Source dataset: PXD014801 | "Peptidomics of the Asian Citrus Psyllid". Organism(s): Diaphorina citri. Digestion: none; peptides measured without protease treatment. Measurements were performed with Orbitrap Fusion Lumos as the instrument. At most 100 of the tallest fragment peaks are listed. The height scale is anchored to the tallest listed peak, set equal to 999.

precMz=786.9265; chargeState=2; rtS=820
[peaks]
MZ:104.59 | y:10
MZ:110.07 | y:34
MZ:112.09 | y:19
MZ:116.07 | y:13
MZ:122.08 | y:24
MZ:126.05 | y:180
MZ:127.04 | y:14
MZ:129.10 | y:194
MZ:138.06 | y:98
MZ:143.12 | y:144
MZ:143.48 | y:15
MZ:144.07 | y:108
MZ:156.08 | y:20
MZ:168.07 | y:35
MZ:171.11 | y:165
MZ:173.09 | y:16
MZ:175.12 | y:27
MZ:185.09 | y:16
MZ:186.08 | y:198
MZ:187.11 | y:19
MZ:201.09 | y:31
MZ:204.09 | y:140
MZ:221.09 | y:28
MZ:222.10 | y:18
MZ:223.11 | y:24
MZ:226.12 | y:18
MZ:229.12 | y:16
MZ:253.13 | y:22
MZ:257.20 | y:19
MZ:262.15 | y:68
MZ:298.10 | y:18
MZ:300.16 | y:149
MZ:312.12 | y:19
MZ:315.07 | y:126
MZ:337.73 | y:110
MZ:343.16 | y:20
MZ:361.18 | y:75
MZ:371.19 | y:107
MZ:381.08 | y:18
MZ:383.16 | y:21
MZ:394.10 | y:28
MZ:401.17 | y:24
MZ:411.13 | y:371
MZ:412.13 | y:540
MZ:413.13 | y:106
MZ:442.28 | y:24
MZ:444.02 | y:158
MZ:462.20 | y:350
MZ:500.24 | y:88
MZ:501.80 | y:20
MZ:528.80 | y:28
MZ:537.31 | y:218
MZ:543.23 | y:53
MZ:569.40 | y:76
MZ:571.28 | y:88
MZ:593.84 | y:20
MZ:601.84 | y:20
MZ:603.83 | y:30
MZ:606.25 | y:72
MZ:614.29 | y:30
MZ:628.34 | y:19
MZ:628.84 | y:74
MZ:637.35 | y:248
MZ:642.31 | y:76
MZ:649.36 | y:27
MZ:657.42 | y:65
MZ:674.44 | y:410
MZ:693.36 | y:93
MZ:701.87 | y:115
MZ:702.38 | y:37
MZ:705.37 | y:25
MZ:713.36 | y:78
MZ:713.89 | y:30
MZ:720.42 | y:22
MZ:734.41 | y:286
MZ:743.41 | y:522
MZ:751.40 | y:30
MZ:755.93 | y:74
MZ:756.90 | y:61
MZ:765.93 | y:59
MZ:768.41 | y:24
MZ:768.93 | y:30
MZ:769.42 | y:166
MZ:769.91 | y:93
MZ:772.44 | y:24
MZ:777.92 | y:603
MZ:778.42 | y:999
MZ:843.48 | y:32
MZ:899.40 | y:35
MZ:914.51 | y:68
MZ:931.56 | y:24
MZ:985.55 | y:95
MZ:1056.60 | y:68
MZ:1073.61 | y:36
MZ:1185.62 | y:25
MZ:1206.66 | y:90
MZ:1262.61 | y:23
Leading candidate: AVEAEAAAADKKRRS (firm, 99%)
Modified residues: none | Bond coverage: 10 of 14 | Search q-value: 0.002 | From protein: Papilin-like (LOC103506437, A0A1S3CW98) | Residues: 310-324 | Taxon: Diaphorina citri | Neutral mass: 1571.838 Da
Peak labels:
- 778.42: precursor-NH3++
- 777.92: precursor-H2O++
- 674.44: y5
- 734.41: b14++
- 637.35: y12++
- 537.31: y10++
- 171.11: b2
- 300.16: b3
- 143.12: a2
- 701.87: y13++
- 371.19: b4
- 985.55: y9-NH3
- 693.36: y13-NH3++
- 571.28: b6
- 500.24: b5
- 642.31: b7
- 569.40: int. KKRR
- 628.84: y12-NH3++
- 914.51: y8-NH3
- 1056.60: y10-NH3
- 262.15: y2
- 657.42: y5-NH3
- 1073.61: y10
- 899.40: b10
- 843.48: y7-NH3
- 201.09: int. EA
- 751.40: y14++
- 528.80: y10-NH3++
- 1185.62: y11-NH3
- 772.44: y6-NH3
- 931.56: y8
- 401.17: int. EAEA
- 343.16: int. AEAA
- 501.80: y9++
- 601.84: y11++
- 628.34: y12-H2O++
- 112.09: Imm-R-NH3
- 257.20: int. KK
- 229.12: int. VE